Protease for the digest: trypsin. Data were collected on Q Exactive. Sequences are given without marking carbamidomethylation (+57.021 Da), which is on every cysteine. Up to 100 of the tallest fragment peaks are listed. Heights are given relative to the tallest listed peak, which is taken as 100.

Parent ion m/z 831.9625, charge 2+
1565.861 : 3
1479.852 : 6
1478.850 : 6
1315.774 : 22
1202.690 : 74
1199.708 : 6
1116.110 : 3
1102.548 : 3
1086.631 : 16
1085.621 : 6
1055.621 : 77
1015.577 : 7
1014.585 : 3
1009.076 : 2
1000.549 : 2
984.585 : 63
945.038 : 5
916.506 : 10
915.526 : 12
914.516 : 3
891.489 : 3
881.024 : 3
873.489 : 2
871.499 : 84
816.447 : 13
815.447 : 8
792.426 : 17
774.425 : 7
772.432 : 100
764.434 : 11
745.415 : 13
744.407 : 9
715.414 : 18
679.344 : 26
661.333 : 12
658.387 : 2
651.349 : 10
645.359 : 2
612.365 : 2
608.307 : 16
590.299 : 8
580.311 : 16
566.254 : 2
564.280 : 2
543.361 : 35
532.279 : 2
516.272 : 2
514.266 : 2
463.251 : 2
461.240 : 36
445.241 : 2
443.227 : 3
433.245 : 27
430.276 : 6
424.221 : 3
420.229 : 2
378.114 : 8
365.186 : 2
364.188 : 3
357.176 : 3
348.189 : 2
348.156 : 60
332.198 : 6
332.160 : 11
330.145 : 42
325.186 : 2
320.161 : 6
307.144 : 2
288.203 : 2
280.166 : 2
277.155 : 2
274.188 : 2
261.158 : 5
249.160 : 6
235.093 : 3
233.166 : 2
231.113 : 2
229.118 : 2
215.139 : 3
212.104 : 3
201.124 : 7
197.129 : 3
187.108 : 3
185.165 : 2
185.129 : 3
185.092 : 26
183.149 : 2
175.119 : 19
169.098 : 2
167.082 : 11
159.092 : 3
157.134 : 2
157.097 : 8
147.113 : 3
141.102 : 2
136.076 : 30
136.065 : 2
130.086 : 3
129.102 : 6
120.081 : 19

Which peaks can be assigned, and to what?
175.119 [y1+ +R] | 274.188 [y2+ +V] | 430.276 [y4+ +GV] | 543.361 [y5+ +L] | 658.387 [y6+ +D] | 715.414 [y7+ +G] | 772.432 [y8+ +G] | 871.499 [y9+ +V] | 984.585 [y10+ +L] | 1055.621 [y11+ +A] | 1202.690 [y12+ +F] | 1315.774 [y13+ +L] | 1478.850 [y14+ +Y] | 1565.861 [y15+ +S] | 185.092 [b2+ +PS] | 348.156 [b3+ +Y] | 461.240 [b4+ +L] | 608.307 [b5+ +F] | 679.344 [b6+ +A] | 792.426 [b7+ +L] | 891.489 [b8+ +V] | 167.082 [b2-H2O+] | 330.145 [b3-H2O+] | 443.227 [b4-H2O+] | 590.299 [b5-H2O+] | 661.333 [b6-H2O+] | 774.425 [b7-H2O+] | 873.489 [b8-H2O+] | 1102.548 [b11-H2O+] | 157.097 [a2+] | 320.161 [a3+] | 433.245 [a4+] | 580.311 [a5+] | 651.349 [a6+] | 764.434 [a7+] | 157.134 [internal-AL-CO] | 185.129 [internal-AL] | 201.124 [internal-DL-CO] | 229.118 [internal-DL] | 233.166 [internal-LF-CO] | 249.160 [internal-YL-CO] | 261.158 [internal-LF] | 277.155 [internal-YL] | 332.198 [internal-LFA] | 364.188 [internal-SYL] | 424.221 [internal-YLF] | 120.081 [imm F] | 136.076 [imm Y] | 1479.852 [y14+ iso1]

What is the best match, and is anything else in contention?
PSYLFALVGGDLGVVR
Chance of being right: 99%
Also possible: none in contention

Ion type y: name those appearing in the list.
y1, y2, y4, y5, y6, y7, y8, y9, y10, y11, y12, y13, y14 and y15.

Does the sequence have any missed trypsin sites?
No missed sites.

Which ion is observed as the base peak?
That peak, m/z 772.432, is y8+: the last 8 residues (GGDLGVVR), charge 1+.

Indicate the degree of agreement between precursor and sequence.
Compared with the calculated m/z (831.9643), the error amounts to -2.2 ppm.